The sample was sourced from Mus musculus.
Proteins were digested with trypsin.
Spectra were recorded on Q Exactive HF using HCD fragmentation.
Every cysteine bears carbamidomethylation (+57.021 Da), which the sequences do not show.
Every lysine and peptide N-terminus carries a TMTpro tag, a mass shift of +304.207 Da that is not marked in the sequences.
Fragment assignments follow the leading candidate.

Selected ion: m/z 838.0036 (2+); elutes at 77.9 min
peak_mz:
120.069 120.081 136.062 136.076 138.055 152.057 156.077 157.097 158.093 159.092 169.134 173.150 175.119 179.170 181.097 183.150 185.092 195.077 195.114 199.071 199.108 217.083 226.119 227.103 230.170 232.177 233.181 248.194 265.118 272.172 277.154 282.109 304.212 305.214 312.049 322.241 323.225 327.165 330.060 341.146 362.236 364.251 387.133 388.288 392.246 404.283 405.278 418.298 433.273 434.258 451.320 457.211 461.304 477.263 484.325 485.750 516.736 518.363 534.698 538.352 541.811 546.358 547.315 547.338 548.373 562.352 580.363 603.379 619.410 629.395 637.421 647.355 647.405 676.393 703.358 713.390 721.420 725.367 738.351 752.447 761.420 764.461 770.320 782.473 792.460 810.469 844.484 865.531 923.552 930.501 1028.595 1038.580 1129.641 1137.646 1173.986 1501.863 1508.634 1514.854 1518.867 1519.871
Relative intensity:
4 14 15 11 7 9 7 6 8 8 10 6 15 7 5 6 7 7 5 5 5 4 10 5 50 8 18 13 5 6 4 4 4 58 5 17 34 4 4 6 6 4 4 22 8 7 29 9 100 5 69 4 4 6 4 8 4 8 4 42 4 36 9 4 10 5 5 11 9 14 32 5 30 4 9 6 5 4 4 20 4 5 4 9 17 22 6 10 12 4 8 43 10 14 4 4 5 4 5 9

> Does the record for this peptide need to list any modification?
No.

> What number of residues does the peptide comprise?
9 residues.

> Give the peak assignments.
Y immonium (136.076) | internal-TY (265.118) | internal-YL (277.154) | cleaved tag (305.214) | a1 (405.278) | b1 (433.273) | y1 (451.320) | a2 (518.363) | y2 (538.352) | b2 (546.358) | a3 (619.410) | b3-H2O (629.395) | y3 (637.421) | b3 (647.405) | y4 (752.447) | a4 (782.473) | b4-H2O (792.460) | b4 (810.469) | y5 (865.531) | b5 (923.552) | y6 (1028.595) | b6 (1038.580) | y7 (1129.641) | b7 (1137.646)

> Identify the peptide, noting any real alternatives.
QLTYLDVSK - 99%

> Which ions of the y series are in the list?
y1, y2, y3, y4, y5, y6 and y7.

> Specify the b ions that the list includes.
b1, b2, b3, b4, b5, b6 and b7.

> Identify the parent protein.
Erbin (Erbin, Q80TH2), residues 231 to 239.

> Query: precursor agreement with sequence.
The theoretical value, m/z 837.9997, yields a relative error of +4.6 ppm.